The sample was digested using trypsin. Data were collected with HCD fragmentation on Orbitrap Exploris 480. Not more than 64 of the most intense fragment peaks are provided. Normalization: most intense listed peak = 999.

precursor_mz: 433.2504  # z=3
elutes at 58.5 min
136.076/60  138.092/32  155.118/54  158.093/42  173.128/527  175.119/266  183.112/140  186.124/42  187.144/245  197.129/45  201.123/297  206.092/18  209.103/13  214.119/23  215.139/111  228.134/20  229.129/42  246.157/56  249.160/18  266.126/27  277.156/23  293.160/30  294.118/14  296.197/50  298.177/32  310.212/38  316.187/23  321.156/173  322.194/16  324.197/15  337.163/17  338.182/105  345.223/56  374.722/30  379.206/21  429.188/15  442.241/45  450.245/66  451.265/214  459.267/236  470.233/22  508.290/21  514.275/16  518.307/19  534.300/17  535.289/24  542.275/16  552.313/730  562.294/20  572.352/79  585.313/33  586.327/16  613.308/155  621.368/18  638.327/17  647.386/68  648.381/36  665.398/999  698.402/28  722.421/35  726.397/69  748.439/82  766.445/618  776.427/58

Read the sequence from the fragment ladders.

The precursor m/z of 433.2504 at charge 3+ translates to a neutral mass of 1296.729 Da.

Beginning at water plus a proton (19.018), read the y ions from the C-terminus:
y1 175.119: +156.101 = R
y2 246.157: +71.038 = A
y3 345.223: +99.066 = V
y4 459.267: +114.044 = N
y5 572.352: +113.085 = L/I
Remaining mass between the last y ion and MH+: 725.38 = unidentified residues

Starting from a proton (1.007), the b series reads from the N-terminus:
b ion 379.206: +378.199 = unidentified residues
b ion 450.245: +71.039 = A
b ion 613.308: +163.063 = Y
b ion 726.397: +113.089 = L/I

Partial sequence: {378.199}AYLLNVAR. L stands for leucine or isoleucine, which have the same mass.

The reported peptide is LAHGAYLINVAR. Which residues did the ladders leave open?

378.199: LAHG, 378.202 by calculation
The peptide's calculated mass is 1296.730 Da.

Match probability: 99%
Fragment assignments: {"136.076": "Y immonium", "158.093": "y(1)-NH3", "175.119": "y(1)", "229.129": "y(2)-NH3", "246.157": "y(2)", "345.223": "y(3)", "379.206": "b(4)", "442.241": "y(4)-NH3", "450.245": "b(5)", "459.267": "y(4)", "572.352": "y(5)", "585.313": "a(6)", "613.308": "b(6)", "698.402": "a(7)", "726.397": "b(7)"}
Probable second peptide in the scan: VTLTIYR [z=2] - b(2) 201.123, y(2) 338.182, y(3) 451.265, y(4) 552.313, y(5) 665.398, y(6) 766.445